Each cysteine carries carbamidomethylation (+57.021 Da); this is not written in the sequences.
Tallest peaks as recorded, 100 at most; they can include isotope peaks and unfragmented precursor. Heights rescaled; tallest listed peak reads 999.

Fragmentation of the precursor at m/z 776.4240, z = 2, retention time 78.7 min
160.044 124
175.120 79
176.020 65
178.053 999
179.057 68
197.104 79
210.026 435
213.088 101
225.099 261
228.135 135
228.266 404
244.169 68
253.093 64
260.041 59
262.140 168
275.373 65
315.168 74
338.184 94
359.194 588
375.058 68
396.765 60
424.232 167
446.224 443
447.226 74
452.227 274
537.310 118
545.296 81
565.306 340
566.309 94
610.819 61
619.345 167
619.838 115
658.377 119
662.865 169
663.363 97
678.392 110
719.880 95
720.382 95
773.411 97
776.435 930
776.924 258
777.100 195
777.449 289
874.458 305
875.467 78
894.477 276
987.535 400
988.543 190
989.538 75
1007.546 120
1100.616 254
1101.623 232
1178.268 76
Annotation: y(2) +DK = 262.140, y(3) +P = 359.194, y(4) +S = 446.224, y(5) +V = 545.296, y(6) +L = 658.377, y(7) +D = 773.411, y(8) +T = 874.458, y(9) +I = 987.535, y(10) +L = 1100.616, y(11) 2+ +H = 619.345, y(12) 2+ +S = 662.865, y(13) 2+ +N = 719.880, b(2) +IN = 228.135, b(3) +S = 315.168, b(4) +H = 452.227, b(5) +L = 565.306, b(6) +I = 678.392, b(8) +TD = 894.477, b(9) +L = 1007.546, y(11)-NH3 2+ = 610.819, a(4) = 424.232, internal-SH-CO = 197.104, internal-PD = 213.088, internal-SH = 225.099, internal-SHL = 338.184, y(4) M+1 = 447.226, b(5) M+1 = 566.309, y(12) 2+ M+1 = 663.363, y(13) 2+ M+1 = 720.382, y(8) M+1 = 875.467, y(9) M+1 = 988.543, y(9) M+2 = 989.538, y(10) M+1 = 1101.623
Call: INSHLITDLVSPDK [firm]
PTMs: none; Chemical formula: C68H114N18O23; Precursor error: +1.9 ppm; Explained intensity: 57%; Measured neutral mass: 1550.833 Da; Order taken from the database: D13-K14

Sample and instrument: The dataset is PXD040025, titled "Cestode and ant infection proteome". This sample is of Temnothorax nylanderi origin. Proteins were cut into peptides with trypsin. MS instrument: Q Exactive HF | fragmentation: HCD.